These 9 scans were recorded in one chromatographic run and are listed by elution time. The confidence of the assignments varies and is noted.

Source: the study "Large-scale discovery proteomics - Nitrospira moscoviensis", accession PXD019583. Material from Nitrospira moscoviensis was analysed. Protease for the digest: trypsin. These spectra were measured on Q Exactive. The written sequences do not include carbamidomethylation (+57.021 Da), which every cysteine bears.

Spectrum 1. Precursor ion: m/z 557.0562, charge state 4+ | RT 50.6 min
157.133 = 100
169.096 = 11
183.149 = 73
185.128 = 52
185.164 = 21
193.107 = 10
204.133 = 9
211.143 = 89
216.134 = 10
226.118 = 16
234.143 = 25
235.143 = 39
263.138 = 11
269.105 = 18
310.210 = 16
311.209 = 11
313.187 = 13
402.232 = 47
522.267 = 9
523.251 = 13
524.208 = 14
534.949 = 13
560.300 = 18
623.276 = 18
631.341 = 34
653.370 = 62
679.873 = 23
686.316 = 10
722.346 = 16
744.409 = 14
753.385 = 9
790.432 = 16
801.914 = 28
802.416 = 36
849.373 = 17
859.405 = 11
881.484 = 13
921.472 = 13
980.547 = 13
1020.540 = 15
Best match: AIQPLVPSSDHVVHLAGTPASK selected as M+1
Estimated probability: 90%
Interpreted peaks:
a2	157.133
internal-PA	169.096
internal-PL-CO	183.149
b2	185.128
y4-NH3++	193.107
internal-PL	211.143
y2-H2O	216.134
internal-QP	226.118
y2	234.143
internal-PLV	310.210
b3	313.187
y4	402.232
internal-PSSDH	524.208
y16+++	534.949
y6	560.300
internal-PSSDHV	623.276
y7	631.341
y15++	753.385
y16++	801.914
y16++ 13C	802.416
y9	881.484
y10	980.547
y20++	1020.540

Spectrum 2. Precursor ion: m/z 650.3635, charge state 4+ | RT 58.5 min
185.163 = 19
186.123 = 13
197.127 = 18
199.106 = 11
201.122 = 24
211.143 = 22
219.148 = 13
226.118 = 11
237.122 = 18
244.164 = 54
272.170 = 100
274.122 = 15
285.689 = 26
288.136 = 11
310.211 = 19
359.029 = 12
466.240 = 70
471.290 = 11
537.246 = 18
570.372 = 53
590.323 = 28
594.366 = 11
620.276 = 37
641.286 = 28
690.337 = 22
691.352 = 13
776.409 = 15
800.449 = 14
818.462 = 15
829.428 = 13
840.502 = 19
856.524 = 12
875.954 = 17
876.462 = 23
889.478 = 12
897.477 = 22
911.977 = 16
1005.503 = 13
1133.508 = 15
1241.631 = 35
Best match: LPVLSAPAGQTELHGDAVAGAAPGLKR selected as M+2
Estimated probability: 60%
Interpreted peaks:
b2	211.143
y5++	285.689
b3	310.211
y5	570.372
b17++	829.428
y9	840.502

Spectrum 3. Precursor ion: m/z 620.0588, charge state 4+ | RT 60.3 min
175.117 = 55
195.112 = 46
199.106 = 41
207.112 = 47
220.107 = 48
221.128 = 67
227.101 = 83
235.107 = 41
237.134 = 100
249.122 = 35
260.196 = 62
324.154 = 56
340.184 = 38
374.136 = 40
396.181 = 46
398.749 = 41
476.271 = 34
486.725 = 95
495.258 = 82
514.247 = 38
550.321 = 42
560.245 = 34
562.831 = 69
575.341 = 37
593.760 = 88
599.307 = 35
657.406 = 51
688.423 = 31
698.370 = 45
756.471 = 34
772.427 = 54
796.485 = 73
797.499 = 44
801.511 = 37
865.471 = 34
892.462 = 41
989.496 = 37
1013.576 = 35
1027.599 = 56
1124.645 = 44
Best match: VHAGPHVCGGM[+15.9949]TMPPEIIVSEIK selected as M+2
Estimated probability: 90%
Other candidates: VHAGPHVCGGMTM[+15.9949]PPEIIVSEIK selected as M+2 10%
Interpreted peaks (best match):
b2	237.134
y2	260.196
internal-PPE	324.154
internal-PEI	340.184
y4	476.271
b10++	486.725
internal-PPEII	550.321
b11++	560.245
y10++	562.831
y5	575.341
b6	599.307
y6	688.423
b7	698.370
y7	801.511
y9	1027.599
y10	1124.645

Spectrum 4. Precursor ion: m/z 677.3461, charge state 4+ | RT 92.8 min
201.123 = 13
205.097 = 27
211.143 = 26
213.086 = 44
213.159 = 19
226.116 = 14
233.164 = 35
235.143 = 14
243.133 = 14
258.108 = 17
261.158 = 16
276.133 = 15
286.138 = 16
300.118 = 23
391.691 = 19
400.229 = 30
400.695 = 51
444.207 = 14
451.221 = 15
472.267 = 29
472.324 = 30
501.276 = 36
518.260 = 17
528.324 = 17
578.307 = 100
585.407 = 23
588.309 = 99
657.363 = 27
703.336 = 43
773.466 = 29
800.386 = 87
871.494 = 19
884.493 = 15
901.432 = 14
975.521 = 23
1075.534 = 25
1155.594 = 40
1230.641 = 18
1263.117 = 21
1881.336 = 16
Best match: LFQELVELEAAHPDLVTPDSPTQR selected as M+1
Estimated probability: 90%
Interpreted peaks:
internal-VT	201.123
internal-PD	213.086
internal-LV	213.159
a2	233.164
internal-EL	243.133
internal-QE	258.108
b2	261.158
internal-FQ	276.133
internal-SPT	286.138
internal-PDS	300.118
y7-H2O++	391.691
y7++	400.695
y8++	451.221
y4	501.276
b4	518.260
y5	588.309
y6	703.336
y7	800.386
y8	901.432
b10-NH3	1155.594

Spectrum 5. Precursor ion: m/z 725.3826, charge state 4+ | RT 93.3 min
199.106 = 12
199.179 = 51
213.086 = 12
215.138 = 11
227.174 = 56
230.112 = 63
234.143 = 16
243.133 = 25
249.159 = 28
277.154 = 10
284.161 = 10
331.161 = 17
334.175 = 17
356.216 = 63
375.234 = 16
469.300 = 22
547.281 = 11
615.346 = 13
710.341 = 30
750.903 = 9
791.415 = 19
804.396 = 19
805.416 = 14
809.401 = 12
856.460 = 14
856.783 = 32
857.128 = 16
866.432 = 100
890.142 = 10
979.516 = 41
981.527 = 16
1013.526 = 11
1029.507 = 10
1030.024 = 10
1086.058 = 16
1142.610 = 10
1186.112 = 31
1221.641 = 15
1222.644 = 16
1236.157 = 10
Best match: TQTPVSILLVDDDRDNRDLLAEALSK selected as M+1
Estimated probability: 90%
Interpreted peaks:
b2-NH3	213.086
b2	230.112
y2	234.143
internal-PVS	284.161
b3	331.161
y11++	615.346
y13++	750.903
y23+++	856.460
y24+++	890.142
y18++	1029.507
y19++	1086.058
y20++	1142.610
y21++	1186.112

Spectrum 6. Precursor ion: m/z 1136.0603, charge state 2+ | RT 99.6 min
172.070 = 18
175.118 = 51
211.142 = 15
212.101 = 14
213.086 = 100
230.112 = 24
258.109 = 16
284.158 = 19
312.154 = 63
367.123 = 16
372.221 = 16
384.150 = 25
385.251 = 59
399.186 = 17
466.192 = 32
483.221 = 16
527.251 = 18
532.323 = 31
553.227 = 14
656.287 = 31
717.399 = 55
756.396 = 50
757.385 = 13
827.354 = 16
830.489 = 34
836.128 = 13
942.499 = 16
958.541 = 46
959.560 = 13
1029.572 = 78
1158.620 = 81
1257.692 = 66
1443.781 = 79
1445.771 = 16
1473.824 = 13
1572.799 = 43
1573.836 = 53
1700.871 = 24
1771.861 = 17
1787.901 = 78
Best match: GNPDVSQEWVEAQLGQFPLR selected as M+1
Estimated probability: 99%
Interpreted peaks:
b2	172.070
y1	175.118
internal-PL	211.142
internal-NP	212.101
internal-PD	213.086
internal-QE-CO	230.112
internal-QE	258.109
internal-PDV	312.154
b4-NH3	367.123
b4	384.150
y3	385.251
internal-PDVS	399.186
b5-NH3	466.192
b5	483.221
y4	532.323
b6-NH3	553.227
internal-PDVSQE	656.287
y6	717.399
b8	827.354
y7	830.489
y8	958.541
y9	1029.572
y10	1158.620
y11	1257.692
y12	1443.781
y13	1572.799
y14	1700.871
y15	1787.901

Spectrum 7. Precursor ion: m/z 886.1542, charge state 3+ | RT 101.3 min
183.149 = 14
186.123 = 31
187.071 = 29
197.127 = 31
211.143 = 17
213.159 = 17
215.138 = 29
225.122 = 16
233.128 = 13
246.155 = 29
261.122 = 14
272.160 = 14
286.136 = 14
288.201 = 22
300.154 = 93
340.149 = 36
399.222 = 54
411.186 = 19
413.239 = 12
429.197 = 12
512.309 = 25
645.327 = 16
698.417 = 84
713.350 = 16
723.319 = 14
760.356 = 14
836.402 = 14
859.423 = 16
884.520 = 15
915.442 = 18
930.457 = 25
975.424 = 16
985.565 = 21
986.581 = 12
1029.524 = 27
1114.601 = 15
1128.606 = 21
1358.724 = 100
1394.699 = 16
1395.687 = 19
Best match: DAIVLLEGVEAGKPFETSVPLIEAR selected as M+3
Estimated probability: 90%
Interpreted peaks:
internal-PL-CO	183.149
internal-GK	186.123
b2	187.071
internal-VP	197.127
internal-PL	211.143
internal-IV	213.159
y2	246.155
a3	272.160
b3	300.154
b4	399.222
internal-LLEG	413.239
b5	512.309
y6	698.417
y8	884.520
y9	985.565
y10	1114.601
y12	1358.724

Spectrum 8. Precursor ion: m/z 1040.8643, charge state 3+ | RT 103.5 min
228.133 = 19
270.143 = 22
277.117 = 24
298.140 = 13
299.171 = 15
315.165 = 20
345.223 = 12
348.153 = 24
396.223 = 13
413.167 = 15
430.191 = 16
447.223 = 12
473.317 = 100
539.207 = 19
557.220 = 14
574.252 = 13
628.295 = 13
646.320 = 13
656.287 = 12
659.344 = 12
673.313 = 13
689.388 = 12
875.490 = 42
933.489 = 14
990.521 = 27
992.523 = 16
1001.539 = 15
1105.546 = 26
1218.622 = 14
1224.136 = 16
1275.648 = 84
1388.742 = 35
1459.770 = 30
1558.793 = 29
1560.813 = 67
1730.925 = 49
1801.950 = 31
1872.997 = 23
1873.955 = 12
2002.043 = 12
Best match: SNLDSGVFEAVQAAGITALGLDDSVTDGIRK selected as M+1
Estimated probability: 99%
Interpreted peaks:
internal-NL	228.133
internal-FE	277.117
b3-NH3	298.140
internal-AVQ	299.171
b3	315.165
internal-FEA	348.153
b4-NH3	413.167
b4	430.191
internal-VFEA	447.223
y4	473.317
b6-NH3	557.220
b7-NH3	656.287
b7	673.313
y6	689.388
y8	875.490
y9	990.521
y20-NH3++	992.523
y10	1105.546
y11	1218.622
y24++	1224.136
y12	1275.648
y13	1388.742
y14	1459.770
y15	1560.813
y17	1730.925
y18	1801.950
y19	1872.997

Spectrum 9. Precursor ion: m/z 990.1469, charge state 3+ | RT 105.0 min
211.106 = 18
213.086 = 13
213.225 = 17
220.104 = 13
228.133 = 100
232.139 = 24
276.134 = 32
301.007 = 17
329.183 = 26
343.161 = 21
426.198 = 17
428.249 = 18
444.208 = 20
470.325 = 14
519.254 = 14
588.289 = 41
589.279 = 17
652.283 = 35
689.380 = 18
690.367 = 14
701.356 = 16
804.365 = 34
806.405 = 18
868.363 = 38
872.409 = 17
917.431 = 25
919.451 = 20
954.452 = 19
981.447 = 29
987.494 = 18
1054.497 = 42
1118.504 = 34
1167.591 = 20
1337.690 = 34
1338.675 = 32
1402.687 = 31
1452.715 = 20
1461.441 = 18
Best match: NITDYGAFIDLGGIDGLLHITDM[+15.9949]SWGR selected as M+2
Estimated probability: 65%
Other candidates: NITDYGAFIDLGGIDGLLHITDMSW[+15.9949]GR selected as M+2 25%
Interpreted peaks (best match):
b2-NH3	211.106
b2	228.133
y2	232.139
internal-GAF	276.134
b3	329.183
internal-DLGG	343.161
b4-H2O	426.198
b4	444.208
y5-CH4SO	588.289
y5	652.283
y12++	701.356
y7-CH4SO	804.365
y14-H2O++	806.405
y7	868.363
y8	981.447
y9	1118.504
y10-CH4SO	1167.591
y12-CH4SO	1337.690
y13-CH4SO	1452.715